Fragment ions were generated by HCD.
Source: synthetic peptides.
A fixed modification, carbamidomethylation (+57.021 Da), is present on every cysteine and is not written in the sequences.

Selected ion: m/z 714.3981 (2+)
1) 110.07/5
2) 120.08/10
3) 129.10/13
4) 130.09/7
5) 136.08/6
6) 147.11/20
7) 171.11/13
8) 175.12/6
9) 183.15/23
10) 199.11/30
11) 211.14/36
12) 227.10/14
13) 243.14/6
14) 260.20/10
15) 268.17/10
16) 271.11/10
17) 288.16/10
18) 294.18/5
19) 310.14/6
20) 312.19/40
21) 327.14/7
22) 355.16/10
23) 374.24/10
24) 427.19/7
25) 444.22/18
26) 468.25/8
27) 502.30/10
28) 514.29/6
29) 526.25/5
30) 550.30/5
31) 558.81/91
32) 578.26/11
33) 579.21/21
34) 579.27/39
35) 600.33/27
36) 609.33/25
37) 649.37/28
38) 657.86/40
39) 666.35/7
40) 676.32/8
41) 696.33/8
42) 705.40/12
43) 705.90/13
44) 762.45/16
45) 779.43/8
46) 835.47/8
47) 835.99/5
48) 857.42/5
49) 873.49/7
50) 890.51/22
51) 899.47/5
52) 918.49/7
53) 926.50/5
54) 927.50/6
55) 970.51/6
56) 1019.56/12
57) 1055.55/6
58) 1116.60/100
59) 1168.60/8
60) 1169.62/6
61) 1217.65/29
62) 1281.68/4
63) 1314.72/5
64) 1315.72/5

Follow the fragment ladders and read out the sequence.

A precursor at m/z 714.3981 with charge 2+ means a neutral mass of 1426.782 Da.

The y-ion series, read from the C-terminus, with a start of 19.018 (water plus a proton):
y1 147.11: +128.09 = K
y2 260.20: +113.09 = L/I
y3 374.24: +114.04 = N
y4 502.30: +128.06 = Q
y5 649.37: +147.07 = F
y6 762.45: +113.08 = L/I
y7 890.51: +128.06 = Q
y8 1019.56: +129.05 = E
y9 1116.60: +97.04 = P
y10 1217.65: +101.05 = T
How far from the last y ion to MH+? 210.14 = a gap (could be L/I + P, in either order)

b ions in order from the N-terminus, measured from a proton (1.007):
b2 211.14: +210.13 = a gap (could be L/I + P, in either order)
b3 312.19: +101.05 = T
b ion 666.35: +354.16 = a stretch of undetermined residues
b ion 779.43: +113.08 = L/I
b ion 926.50: +147.07 = F
b ion 1168.60: +242.10 = a gap (could be N + Q, in either order)
b ion 1281.68: +113.08 = L/I
Gap between the last b ion and the whole peptide (MH+, less water): 128.10 = K

That gives [210.13]TPEQLFQNLK; these steps do not settle the rest. L stands for leucine or isoleucine, which have the same mass.

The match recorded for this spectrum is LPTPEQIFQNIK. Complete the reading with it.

210.13 = LP (calculated 210.137)
The peptide's calculated mass is 1426.782 Da.

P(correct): 0.99
Identified fragments: 1116.60: y9; 558.81: y9++; 657.86: y11++; 312.19: b3; 211.14: b2; 199.11: PT internal; 1217.65: y10; 649.37: y5; 600.33: y10-H2O++; 609.33: y10++; 183.15: a2; 890.51: y7; 147.11: y1; 762.45: y6; 227.10: PE internal; 129.10: y1-H2O; 171.11: PT-CO internal; 705.90: parent-H2O++ 13C; 1019.56: y8; 705.40: parent-H2O++; 120.08: imm F; 374.24: y3; 355.16: PEQ internal; 502.30: y4; 260.20: y2; 1168.60: b10; 779.43: b7; 468.25: PEQI internal; 130.09: y1-NH3; 666.35: b6; 873.49: y7-NH3; 294.18: b3-H2O; 550.30: y9-NH3++; 926.50: b8; 1281.68: b11